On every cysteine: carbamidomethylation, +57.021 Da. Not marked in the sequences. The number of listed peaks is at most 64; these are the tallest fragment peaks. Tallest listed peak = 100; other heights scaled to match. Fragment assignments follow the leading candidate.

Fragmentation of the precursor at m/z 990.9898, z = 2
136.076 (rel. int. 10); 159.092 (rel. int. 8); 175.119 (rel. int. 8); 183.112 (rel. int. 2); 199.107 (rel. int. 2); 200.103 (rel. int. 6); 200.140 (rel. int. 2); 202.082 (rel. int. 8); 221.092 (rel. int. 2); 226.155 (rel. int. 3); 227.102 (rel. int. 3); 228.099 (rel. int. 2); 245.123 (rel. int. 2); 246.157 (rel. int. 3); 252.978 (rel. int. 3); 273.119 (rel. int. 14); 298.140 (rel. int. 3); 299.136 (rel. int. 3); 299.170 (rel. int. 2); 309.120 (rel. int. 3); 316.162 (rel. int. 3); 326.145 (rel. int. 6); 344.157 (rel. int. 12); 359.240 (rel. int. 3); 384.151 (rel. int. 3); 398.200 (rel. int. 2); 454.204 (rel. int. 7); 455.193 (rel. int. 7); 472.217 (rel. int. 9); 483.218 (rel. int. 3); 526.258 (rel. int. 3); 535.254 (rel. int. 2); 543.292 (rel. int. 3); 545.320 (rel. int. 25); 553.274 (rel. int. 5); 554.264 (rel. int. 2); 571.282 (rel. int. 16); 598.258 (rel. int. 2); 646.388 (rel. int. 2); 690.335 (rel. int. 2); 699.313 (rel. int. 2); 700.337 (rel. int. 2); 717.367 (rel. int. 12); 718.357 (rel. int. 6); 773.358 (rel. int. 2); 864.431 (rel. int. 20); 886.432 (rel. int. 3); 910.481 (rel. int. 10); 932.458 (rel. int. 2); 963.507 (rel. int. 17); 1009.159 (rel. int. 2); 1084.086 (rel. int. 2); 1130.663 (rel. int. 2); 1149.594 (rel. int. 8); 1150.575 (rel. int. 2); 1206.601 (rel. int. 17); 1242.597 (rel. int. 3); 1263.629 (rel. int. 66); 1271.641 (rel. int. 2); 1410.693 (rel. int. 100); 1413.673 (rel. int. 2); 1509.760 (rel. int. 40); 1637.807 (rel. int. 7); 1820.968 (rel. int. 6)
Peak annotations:
- y1, 175.119
- y2, 246.157
- y3, 359.240
- y4, 545.320
- y6, 717.367
- y7, 864.431
- y8, 963.507
- y9, 1149.594
- y10, 1206.601
- y11, 1263.629
- y12, 1410.693
- y13, 1509.760
- y14, 1637.807
- b3, 202.082
- b4, 273.119
- b5, 344.157
- b6, 472.217
- b7, 571.282
- b8, 718.357
- b5-H2O, 326.145
- b6-H2O, 454.204
- b6-NH3, 455.193
- b7-H2O, 553.274
- b7-NH3, 554.264
- b8-H2O, 700.337
- a4, 245.123
- a5, 316.162
- a7, 543.292
- internal-AQ, 200.103
- internal-AQV, 299.170
- imm. W, 159.092
Best match: SGGAAQVFGGWVFGDWLAR (high, 99%)
Elemental formula: C93H129N25O24
Calculated mass: 1979.9642 Da
Explained intensity: 81%
Cleavages seen: 15 of 18
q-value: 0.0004
Species: Nematostella vectensis
Precursor neutral mass: 1979.965 Da
Order not shown by the fragments: S1-G3, G14-D15

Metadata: The sample is from Nematostella vectensis. Enzyme used for proteolysis: trypsin. Mass spectrometer used: Q Exactive. The peak lists were processed by MaxQuant, which moves fragments of known charge to their 1+ m/z.